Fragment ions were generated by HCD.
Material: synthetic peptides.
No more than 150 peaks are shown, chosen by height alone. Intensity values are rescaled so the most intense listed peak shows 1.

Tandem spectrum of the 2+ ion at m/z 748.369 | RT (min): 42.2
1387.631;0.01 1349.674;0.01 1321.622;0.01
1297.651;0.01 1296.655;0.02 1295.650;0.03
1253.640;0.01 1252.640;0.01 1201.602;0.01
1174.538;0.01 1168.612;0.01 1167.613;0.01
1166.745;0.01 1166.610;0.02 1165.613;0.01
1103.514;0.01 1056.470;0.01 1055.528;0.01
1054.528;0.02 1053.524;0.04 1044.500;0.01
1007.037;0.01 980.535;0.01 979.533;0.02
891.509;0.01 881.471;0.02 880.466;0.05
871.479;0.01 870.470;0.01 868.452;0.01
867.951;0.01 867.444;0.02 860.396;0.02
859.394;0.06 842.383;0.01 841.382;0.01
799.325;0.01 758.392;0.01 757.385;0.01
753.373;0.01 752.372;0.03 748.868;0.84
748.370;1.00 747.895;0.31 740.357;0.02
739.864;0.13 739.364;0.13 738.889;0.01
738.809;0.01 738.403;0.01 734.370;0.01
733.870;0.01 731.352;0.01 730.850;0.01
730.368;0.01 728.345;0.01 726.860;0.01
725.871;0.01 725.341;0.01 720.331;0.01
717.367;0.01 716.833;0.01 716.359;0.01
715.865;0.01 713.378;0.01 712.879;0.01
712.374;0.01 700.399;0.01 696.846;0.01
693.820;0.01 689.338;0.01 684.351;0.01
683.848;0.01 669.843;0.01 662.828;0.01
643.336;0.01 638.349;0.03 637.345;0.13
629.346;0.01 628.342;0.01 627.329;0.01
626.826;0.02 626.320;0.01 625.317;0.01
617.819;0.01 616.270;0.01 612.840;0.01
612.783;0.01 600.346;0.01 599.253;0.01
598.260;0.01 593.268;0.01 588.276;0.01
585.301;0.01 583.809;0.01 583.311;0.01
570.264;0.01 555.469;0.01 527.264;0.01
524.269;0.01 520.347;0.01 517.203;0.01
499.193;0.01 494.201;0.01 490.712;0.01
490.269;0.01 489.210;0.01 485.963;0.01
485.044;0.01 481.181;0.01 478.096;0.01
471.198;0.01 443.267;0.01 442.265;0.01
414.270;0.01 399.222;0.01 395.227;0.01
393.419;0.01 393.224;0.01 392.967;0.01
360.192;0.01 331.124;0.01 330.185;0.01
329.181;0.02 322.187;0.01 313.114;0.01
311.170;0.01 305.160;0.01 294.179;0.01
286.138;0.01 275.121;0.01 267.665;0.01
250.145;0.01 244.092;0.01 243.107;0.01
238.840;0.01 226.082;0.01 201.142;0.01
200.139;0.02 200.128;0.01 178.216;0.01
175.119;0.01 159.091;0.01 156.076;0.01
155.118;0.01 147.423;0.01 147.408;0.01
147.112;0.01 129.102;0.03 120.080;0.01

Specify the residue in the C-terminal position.
Arginine, R.

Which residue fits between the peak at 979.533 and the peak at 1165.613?
Here the gap is 186.080, a match for tryptophan (W) with its residue mass of 186.079.

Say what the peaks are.
175.119 [y_1 +R]; 322.187 [y_2 +F]; 393.224 [y_3 +A]; 637.345 [y_5 +PF]; 752.372 [y_6 +D]; 880.466 [y_7 +K]; 979.533 [y_8 +V]; 490.269 [y_8^2]; 1165.613 [y_9 +W]; 583.311 [y_9^2]; 1252.640 [y_10 +S]; 626.826 [y_10^2]; 683.848 [y_11^2 +N]; 244.092 [b_2 +EN]; 331.124 [b_3 +S]; 517.203 [b_4 +W]; 616.270 [b_5 +V]; 859.394 [b_7 +KD]; 1103.514 [b_9 +PF]; 1321.622 [b_11 +AF]; 305.160 [y_2-NH3]; 617.819 [y_10-H2O^2]; 1349.674 [y_11-NH3]; 226.082 [b_2-H2O]; 313.114 [b_3-H2O]; 499.193 [b_4-H2O]; 598.260 [b_5-H2O]; 841.382 [b_7-H2O]; 489.210 [a_4]; 588.276 [a_5]; 739.364 [precursor-H2O^2]; 748.370 [precursor^2]; 120.080 [Imm-F]; 159.091 [Imm-W]; 583.809 [y_9^2 isotope]; 627.329 [y_10^2 isotope]; 638.349 [y_5 isotope]; 684.351 [y_11^2 isotope]; 739.864 [precursor-H2O^2 isotope]; 748.868 [precursor^2 isotope]; 753.373 [y_6 isotope]; 842.383 [b_7-H2O isotope]; 860.396 [b_7 isotope]; 881.471 [y_7 isotope]; 980.535 [y_8 isotope]; 1253.640 [y_10 isotope]

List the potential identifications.
ENSWVKDPFAFR
Confidence: near certain
Probable second peptide in the scan: AKEIWEITETFK, charge 2, m/z 747.89; its peaks: 147.112 [y_1]; 200.139 [b_2]; 294.179 [y_2]; 329.181 [b_3]; 395.227 [y_3]; 442.265 [b_4]; 524.269 [y_4]; 625.317 [y_5]; 628.342 [b_5]; 738.403 [y_6]; 757.385 [b_6]; 867.444 [y_7]; 870.470 [b_7]; 1053.524 [y_8]; 1166.610 [y_9]; 1201.602 [b_10]; 1295.650 [y_10]